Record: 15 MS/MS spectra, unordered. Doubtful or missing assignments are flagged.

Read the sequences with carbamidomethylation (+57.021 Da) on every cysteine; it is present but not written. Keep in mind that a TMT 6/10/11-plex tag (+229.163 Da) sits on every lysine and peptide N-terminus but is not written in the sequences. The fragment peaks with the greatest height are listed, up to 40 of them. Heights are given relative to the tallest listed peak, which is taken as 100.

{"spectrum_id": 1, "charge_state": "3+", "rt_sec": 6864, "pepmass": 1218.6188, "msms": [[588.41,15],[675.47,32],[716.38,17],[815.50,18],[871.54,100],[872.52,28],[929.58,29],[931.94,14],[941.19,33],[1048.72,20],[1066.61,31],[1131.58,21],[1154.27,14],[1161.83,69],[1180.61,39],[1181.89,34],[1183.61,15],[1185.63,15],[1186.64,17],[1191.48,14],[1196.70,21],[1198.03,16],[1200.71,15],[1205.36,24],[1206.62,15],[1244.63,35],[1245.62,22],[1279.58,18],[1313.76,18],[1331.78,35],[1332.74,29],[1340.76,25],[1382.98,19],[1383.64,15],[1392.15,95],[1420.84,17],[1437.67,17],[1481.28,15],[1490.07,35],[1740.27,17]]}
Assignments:
m/z 588.41: b4+
m/z 675.47: b5+
m/z 716.38: y6+
m/z 815.50: y7+
m/z 871.54: b7+
m/z 872.52: b7+ iso1
m/z 929.58: y8+
m/z 941.19: y18++
m/z 1048.72: y20++
m/z 1066.61: y9+
m/z 1131.58: b9+
m/z 1161.83: y22++
m/z 1180.61: y10+
m/z 1205.36: y23++
m/z 1244.63: b10+
m/z 1245.62: b10+ iso1
m/z 1279.58: y11+
m/z 1313.76: b11-H2O+
m/z 1331.78: b11+
m/z 1392.15: y26++
m/z 1420.84: y13-NH3+
m/z 1437.67: y13+
m/z 1490.07: y28++
m/z 1740.27: b32++
Call: AEASSPVPYLSPETNPASSTSAVNHNVNLTNVR picked at isotope +1, probable
Modified residues: only the fixed ones
Intensity explained: 73%

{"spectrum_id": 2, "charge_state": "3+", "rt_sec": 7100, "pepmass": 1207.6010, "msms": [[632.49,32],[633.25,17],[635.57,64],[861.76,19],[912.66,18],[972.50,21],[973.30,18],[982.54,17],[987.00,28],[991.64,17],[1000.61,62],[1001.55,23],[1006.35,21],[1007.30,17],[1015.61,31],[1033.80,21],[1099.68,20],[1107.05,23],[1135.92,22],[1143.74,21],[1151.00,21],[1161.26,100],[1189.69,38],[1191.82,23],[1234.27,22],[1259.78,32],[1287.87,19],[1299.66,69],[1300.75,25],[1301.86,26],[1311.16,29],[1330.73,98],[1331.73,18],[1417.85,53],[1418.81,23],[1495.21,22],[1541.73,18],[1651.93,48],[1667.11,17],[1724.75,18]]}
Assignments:
m/z 632.49: b4+
m/z 635.57: y5+
m/z 982.54: b8-H2O+
m/z 1000.61: b8+
m/z 1001.55: b8+ iso1
m/z 1161.26: y21++
m/z 1299.66: b11+
m/z 1300.75: b11+ iso1
m/z 1301.86: y24-H2O++
m/z 1330.73: y11+
m/z 1331.73: y11+ iso1
m/z 1417.85: y12+
m/z 1418.81: y12+ iso1
m/z 1495.21: y28++
m/z 1541.73: b28++
m/z 1651.93: y14+
m/z 1667.11: b30++
Call: APYAPGTLPDSPPDSGSEAYSPQQVNEPHLLR picked at isotope +1, probable
Modified residues: only the fixed ones
Intensity explained: 58%

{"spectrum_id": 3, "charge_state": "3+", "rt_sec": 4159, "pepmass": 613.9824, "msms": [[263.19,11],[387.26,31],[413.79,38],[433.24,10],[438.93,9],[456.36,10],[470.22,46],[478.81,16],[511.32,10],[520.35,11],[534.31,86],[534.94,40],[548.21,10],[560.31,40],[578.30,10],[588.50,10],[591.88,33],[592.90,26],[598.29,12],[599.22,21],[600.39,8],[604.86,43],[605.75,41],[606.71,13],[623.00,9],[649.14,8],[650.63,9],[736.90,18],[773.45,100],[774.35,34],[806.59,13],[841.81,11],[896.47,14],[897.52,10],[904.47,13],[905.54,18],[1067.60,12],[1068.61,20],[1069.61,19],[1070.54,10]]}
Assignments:
m/z 387.26: y7++
m/z 413.79: b6++
m/z 433.24: y4+
m/z 470.22: b7++
m/z 511.32: b3+
m/z 534.31: b8++
m/z 548.21: y5+
m/z 773.45: y7+
m/z 774.35: y7+ iso1
m/z 1067.60: b8+
Call: GHSPAFLQPQN(deam)GNSR, favoured

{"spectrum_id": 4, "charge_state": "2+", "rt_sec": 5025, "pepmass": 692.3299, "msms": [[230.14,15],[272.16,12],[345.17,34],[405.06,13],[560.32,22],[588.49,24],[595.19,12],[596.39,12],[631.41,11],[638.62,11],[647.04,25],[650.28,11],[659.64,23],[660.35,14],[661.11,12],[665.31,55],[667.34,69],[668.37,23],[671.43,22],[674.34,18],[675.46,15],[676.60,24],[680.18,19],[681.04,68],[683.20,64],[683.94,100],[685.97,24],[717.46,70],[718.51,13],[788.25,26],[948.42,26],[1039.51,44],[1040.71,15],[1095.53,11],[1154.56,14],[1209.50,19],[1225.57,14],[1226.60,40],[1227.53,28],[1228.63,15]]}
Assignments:
m/z 272.16: y2-NH3+
m/z 345.17: b1+
m/z 560.32: a4+
m/z 650.28: y5-NH3+
m/z 667.34: y5+
m/z 668.37: y5+ iso1
m/z 683.20: precursor-H2O++
m/z 717.46: b5+
m/z 718.51: b5+ iso1
m/z 948.42: b7+
m/z 1039.51: y9+
m/z 1040.71: y9+ iso1
m/z 1095.53: b8+
m/z 1209.50: b9+
Call: DSGVQ(deam)ACFNR, secure
Modified residues: deamidation on Q5
Intensity explained: 40%

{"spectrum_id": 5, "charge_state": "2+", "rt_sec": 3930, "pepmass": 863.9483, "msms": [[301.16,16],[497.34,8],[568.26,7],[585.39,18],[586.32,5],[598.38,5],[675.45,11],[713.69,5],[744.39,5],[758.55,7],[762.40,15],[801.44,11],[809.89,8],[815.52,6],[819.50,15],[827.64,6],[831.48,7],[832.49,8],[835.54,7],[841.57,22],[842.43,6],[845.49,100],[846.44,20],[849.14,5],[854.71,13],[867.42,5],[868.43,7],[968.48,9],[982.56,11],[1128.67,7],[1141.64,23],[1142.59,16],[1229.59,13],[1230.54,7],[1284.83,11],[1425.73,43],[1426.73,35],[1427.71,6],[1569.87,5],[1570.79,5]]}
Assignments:
m/z 301.16: b1+
m/z 497.34: b3+
m/z 568.26: y5-NH3+
m/z 585.39: y5+
m/z 586.32: y5+ iso1
m/z 598.38: b4+
m/z 758.55: b5+
m/z 831.48: a6+
m/z 841.57: b6-H2O+
m/z 854.71: precursor-H2O++
m/z 867.42: y8+
m/z 968.48: y9+
m/z 1128.67: y10+
m/z 1141.64: b9+
m/z 1142.59: b9+ iso1
m/z 1229.59: y11+
m/z 1230.54: y11+ iso1
m/z 1425.73: y13+
m/z 1426.73: y13+ iso1
Call: APVTCTPGQPGQQR picked at isotope +1, secure
Modified residues: only the fixed ones
Intensity explained: 49%

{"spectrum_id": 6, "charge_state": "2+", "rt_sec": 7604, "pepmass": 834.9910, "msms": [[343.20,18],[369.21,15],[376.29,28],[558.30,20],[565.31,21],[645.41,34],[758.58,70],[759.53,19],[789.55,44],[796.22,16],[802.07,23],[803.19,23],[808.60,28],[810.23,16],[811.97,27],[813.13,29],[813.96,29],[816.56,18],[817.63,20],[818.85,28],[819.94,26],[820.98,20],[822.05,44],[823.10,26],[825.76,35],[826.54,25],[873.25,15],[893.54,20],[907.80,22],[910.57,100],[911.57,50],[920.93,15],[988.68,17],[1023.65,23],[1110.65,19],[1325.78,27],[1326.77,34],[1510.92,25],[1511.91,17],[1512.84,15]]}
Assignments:
m/z 343.20: b1+
m/z 369.21: y3+
m/z 558.30: b3+
m/z 565.31: y5+
m/z 645.41: b4+
m/z 758.58: b5+
m/z 759.53: b5+ iso1
m/z 825.76: precursor-H2O++
m/z 893.54: y8-NH3+
m/z 910.57: y8+
m/z 911.57: y8+ iso1
m/z 1023.65: y9+
m/z 1110.65: y10+
m/z 1325.78: y12+
Call: LSQSIPFTPVPPR picked at isotope +1, secure
Modified residues: only the fixed ones
Intensity explained: 43%

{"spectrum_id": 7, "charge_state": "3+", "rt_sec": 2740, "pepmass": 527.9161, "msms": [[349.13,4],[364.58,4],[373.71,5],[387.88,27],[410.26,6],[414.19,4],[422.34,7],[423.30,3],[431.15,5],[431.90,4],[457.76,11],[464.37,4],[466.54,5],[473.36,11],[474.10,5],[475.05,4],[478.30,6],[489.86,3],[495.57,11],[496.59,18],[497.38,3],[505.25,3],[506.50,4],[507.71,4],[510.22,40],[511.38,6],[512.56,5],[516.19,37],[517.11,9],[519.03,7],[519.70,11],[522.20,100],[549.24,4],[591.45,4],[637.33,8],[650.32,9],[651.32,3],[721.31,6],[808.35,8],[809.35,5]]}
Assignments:
m/z 349.13: y3+
m/z 387.88: b4++
m/z 457.76: b6-H2O++
m/z 473.36: y9++
m/z 478.30: y4+
m/z 549.24: y5+
m/z 637.33: b3+
m/z 650.32: y6+
m/z 651.32: y6+ iso1
m/z 721.31: y7+
m/z 808.35: y8+
m/z 809.35: y8+ iso1
Call: YEN(deam)HSATAESSR, secure
Modified residues: deamidation on N3
Intensity explained: 24%

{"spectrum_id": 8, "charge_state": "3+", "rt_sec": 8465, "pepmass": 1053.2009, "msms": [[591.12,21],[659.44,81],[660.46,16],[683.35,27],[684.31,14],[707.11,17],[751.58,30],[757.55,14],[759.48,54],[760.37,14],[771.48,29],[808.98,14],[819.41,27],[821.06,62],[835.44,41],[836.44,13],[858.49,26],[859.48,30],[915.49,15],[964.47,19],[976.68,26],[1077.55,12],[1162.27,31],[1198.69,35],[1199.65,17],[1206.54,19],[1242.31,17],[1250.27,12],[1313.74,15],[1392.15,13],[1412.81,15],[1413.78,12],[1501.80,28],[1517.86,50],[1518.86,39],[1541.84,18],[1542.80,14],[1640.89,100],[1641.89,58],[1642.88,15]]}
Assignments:
m/z 707.11: b12++
m/z 757.55: b5+
m/z 759.48: y11++
m/z 771.48: b13++
m/z 808.98: y12++
m/z 821.06: b14++
m/z 835.44: y5+
m/z 836.44: y5+ iso1
m/z 858.49: b6+
m/z 915.49: b7+
m/z 964.47: y6+
m/z 976.68: b17++
m/z 1077.55: y7+
m/z 1162.27: b20++
m/z 1198.69: b10+
m/z 1199.65: b10+ iso1
m/z 1206.54: y8+
m/z 1242.31: b21++
m/z 1313.74: b11+
m/z 1392.15: b24++
m/z 1412.81: b12+
m/z 1413.78: b12+ iso1
m/z 1517.86: y11+
m/z 1518.86: y11+ iso1
m/z 1541.84: b13+
m/z 1542.80: b13+ iso1
m/z 1640.89: b14+
m/z 1641.89: b14+ iso1
Call: LEGDLTGPSVDVEVPDVELECP(ox)DAK, uncertain

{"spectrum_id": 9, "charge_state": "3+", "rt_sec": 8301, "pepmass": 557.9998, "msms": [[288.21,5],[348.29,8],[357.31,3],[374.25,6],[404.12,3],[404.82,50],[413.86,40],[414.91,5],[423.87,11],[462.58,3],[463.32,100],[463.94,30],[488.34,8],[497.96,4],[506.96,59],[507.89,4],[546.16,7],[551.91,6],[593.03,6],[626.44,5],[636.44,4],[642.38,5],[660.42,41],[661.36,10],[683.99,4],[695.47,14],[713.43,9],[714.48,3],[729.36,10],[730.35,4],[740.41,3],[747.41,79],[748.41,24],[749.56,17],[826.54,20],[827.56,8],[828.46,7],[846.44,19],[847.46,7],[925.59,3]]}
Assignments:
m/z 288.21: y2+
m/z 374.25: y7++
m/z 413.86: b6++
m/z 423.87: y8++
m/z 463.32: b7++
m/z 488.34: y4+
m/z 497.96: b8-H2O++
m/z 506.96: b8++
m/z 593.03: b10++
m/z 626.44: b4+
m/z 636.44: b11++
m/z 642.38: y6-H2O+
m/z 660.42: y6+
m/z 661.36: y6+ iso1
m/z 683.99: b12-H2O++
m/z 695.47: b5-H2O+
m/z 713.43: b5+
m/z 714.48: b5+ iso1
m/z 729.36: y7-H2O+
m/z 740.41: b13-H2O++
m/z 747.41: y7+
m/z 748.41: y7+ iso1
m/z 826.54: b6+
m/z 827.56: b6+ iso1
m/z 846.44: y8+
m/z 847.46: y8+ iso1
m/z 925.59: b7+
Call: LPSVSIVSN(deam)GSLIR, favoured

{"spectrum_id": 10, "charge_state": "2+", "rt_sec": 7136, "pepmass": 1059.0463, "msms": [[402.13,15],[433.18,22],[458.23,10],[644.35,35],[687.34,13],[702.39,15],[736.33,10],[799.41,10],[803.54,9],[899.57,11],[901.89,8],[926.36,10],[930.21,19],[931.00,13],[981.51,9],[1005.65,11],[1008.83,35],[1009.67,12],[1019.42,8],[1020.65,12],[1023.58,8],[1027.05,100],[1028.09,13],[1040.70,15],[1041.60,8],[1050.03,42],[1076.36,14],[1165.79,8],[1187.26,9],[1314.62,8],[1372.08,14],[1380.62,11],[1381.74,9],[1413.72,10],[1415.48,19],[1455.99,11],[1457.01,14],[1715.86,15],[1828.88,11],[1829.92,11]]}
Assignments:
m/z 402.13: b2+
m/z 799.41: b5+
m/z 1005.65: y9+
m/z 1023.58: b7-NH3+
m/z 1040.70: b7+
m/z 1041.60: b7+ iso1
m/z 1050.03: precursor-H2O++
m/z 1076.36: y10+
m/z 1380.62: b11-H2O+
m/z 1828.88: b15+
Call: GDHIFLQATEGSVEDIR picked at isotope +1, favoured

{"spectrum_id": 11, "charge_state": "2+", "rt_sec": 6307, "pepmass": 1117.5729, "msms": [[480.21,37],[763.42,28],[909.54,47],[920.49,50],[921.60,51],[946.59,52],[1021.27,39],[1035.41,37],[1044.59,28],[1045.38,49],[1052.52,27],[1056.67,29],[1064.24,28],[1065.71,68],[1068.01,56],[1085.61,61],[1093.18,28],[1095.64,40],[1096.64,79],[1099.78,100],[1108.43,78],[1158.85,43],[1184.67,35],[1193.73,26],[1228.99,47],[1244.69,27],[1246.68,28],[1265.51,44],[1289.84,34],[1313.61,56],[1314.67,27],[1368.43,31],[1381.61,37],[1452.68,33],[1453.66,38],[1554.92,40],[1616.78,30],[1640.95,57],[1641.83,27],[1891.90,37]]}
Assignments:
m/z 480.21: b2+
m/z 763.42: b5-H2O+
m/z 909.54: b7+
m/z 920.49: y8+
m/z 1035.41: y9+
m/z 1108.43: precursor-H2O++
m/z 1193.73: y11+
m/z 1313.61: b11+
m/z 1314.67: b11+ iso1
m/z 1381.61: y13+
m/z 1452.68: y14+
Call: LHLSTAGMTGDELSTSEVR picked at isotope +1, probable
Modified residues: only the fixed ones
Intensity explained: 27%

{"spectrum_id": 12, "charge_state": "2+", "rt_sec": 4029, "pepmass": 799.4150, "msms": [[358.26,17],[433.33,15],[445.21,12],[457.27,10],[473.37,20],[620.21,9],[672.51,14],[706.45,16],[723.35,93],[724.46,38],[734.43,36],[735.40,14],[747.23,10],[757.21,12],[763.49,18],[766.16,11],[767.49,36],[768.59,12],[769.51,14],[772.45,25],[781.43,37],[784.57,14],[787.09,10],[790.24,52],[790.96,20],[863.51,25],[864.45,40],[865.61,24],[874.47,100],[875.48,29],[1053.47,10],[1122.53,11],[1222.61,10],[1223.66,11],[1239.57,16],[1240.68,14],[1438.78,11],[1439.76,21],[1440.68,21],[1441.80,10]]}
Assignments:
m/z 358.26: b1+
m/z 445.21: b2+
m/z 620.21: y11++
m/z 672.51: b4+
m/z 706.45: y6-NH3+
m/z 723.35: y6+
m/z 724.46: y6+ iso1
m/z 790.24: precursor-H2O++
m/z 874.47: b6+
m/z 875.48: b6+ iso1
m/z 1053.47: y9+
m/z 1222.61: b9+
m/z 1239.57: y11+
m/z 1240.68: y11+ iso1
Call: QSVQSDQGYISR picked at isotope +1, secure
Modified residues: only the fixed ones
Intensity explained: 47%

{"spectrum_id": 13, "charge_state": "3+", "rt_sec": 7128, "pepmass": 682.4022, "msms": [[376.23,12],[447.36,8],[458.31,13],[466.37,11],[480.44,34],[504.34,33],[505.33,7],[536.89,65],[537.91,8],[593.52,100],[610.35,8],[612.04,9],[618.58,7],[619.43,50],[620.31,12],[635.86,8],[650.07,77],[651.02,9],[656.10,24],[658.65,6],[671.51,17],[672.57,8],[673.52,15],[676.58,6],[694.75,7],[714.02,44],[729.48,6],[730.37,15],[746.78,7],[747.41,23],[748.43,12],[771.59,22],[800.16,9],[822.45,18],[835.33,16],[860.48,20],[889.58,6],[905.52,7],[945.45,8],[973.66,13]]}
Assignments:
m/z 376.23: y1+
m/z 447.36: y2+
m/z 480.44: b7++
m/z 504.34: y3+
m/z 505.33: y3+ iso1
m/z 536.89: b8++
m/z 593.52: b9++
m/z 610.35: b4+
m/z 619.43: y4+
m/z 620.31: y4+ iso1
m/z 650.07: b10++
m/z 676.58: precursor-H2O+++
m/z 714.02: b11++
m/z 729.48: y5-H2O+
m/z 730.37: y5-NH3+
m/z 747.41: y5+
m/z 748.43: y5+ iso1
m/z 771.59: b12++
m/z 800.16: b13++
m/z 822.45: b6+
m/z 835.33: b14++
m/z 860.48: y6+
m/z 973.66: y7+
Call: GHADIVHLLLQN(deam)GAK, secure
Modified residues: deamidation on N12
Intensity explained: 78%

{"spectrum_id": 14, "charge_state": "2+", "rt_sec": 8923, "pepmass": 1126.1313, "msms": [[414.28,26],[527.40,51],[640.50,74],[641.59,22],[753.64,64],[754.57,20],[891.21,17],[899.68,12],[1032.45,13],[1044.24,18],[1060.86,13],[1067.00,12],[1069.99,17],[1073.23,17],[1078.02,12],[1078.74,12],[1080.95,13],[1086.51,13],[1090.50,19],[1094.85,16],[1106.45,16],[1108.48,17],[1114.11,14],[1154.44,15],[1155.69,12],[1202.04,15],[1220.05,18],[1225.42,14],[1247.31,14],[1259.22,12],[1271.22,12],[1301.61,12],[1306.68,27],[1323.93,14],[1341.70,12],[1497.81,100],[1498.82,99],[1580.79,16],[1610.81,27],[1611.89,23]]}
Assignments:
m/z 414.28: b2+
m/z 527.40: b3+
m/z 640.50: b4+
m/z 641.59: b4+ iso1
m/z 753.64: b5+
m/z 754.57: b5+ iso1
m/z 1060.86: b8-H2O+
m/z 1078.74: b8+
m/z 1301.61: y11+
m/z 1497.81: y13+
m/z 1498.82: y13+ iso1
m/z 1610.81: y14+
m/z 1611.89: y14+ iso1
Call: ALLLLPVEQGFTFSGICR picked at isotope +1, probable
Modified residues: only the fixed ones
Intensity explained: 57%

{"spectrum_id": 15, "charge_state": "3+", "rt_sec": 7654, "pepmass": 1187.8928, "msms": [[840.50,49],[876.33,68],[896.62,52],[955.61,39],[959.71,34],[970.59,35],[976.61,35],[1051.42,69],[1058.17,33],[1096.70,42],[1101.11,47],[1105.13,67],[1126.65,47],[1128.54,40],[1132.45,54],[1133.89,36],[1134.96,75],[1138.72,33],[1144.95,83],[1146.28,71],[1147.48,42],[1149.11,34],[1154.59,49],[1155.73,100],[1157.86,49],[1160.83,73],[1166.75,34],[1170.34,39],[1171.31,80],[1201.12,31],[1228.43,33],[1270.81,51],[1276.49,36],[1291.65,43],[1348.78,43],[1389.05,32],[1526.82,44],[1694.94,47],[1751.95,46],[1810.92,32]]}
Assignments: no ion series assigned
Call: no peptide assigned

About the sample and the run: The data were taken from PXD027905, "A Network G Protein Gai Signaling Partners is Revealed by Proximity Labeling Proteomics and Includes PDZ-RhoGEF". The material is from Homo sapiens. The study used BioID2 proximity labeling in intact cells to find proteins that selectively interact with the GTP-bound (active) form of Gαi1. Biotinylated proteins from cells expressing BioID2-tagged Gαi1 constructs, including a constitutively active mutant, were compared by TMT 10-plex quantitative proteomics. All conditions are multiplexed in one pooled, fractionated sample. enzyme=trypsin. Precursors were fragmented using CID; instrument: Orbitrap Fusion. Fragment masses are of low resolution, good to about 0.5 m/z.